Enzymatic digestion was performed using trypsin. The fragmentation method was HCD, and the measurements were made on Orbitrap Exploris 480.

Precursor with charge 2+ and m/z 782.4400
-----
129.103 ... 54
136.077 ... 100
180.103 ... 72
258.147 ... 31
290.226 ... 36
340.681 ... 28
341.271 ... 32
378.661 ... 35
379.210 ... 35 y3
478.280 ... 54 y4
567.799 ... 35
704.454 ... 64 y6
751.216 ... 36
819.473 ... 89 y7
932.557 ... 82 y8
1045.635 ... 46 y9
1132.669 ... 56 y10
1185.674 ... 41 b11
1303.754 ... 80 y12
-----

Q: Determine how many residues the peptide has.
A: 14 amino acid residues.

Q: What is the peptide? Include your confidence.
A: {"LM[+15.9949]GNSLLDIIVFGR": "90%"}

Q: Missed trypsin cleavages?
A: Missed sites: 0.

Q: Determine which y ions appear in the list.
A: y3, y4, y6, y7, y8, y9, y10 and y12.